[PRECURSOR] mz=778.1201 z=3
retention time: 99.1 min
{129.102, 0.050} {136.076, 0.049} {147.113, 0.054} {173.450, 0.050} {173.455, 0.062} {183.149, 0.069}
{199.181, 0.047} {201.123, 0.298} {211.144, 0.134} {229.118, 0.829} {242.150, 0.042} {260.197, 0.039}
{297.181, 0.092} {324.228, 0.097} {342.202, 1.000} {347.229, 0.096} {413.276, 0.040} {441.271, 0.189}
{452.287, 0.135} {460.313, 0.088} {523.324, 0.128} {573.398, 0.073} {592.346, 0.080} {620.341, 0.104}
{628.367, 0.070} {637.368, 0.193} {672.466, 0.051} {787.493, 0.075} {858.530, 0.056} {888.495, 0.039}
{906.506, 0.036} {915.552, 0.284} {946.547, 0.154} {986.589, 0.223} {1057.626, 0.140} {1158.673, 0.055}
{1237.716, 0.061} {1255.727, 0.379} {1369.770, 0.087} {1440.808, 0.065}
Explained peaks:
147.113 y1
260.197 y2
347.229 y3
460.313 y4
573.398 y5
672.466 y6
787.493 y7
858.530 y8
915.552 y9
986.589 y10
1057.626 y11
1158.673 y12
1255.727 y13
628.367 y13^2+
1369.770 y14
1440.808 y15
946.547 y19^2+
229.118 b2
342.202 b3
441.271 b4
129.102 y1-18
1237.716 y13-18
201.123 a2
413.276 a4
183.149 int(PL-28)
211.144 int(PL)
242.150 int(LQ)
324.228 int(PLL)
452.287 int(PLLQ)
523.324 int(PLLQA)
637.368 int(PLLQAN)
First choice: DLLVPLLQANPTAAGADVILSLK
ID confidence: 99%
Not ruled out: none close
Modifications: none | Calculated monoisotopic mass: 2331.3413 Da | Mass error: -1.2 ppm | Share of listed intensity explained: 90% | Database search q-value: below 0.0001 | Species: Sulfurospirillum multivorans | Order not shown by the fragments: D1-L2, P5-Q8

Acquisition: The study's record names Sulfurospirillum multivorans and Sulfurospirillum cavolei NBRC 109482. The sample: material: cells; extract: crude extract, short SDS gel cleanup. Digested with trypsin. The instrument in this experiment was Orbitrap Fusion; ions were fragmented by HCD.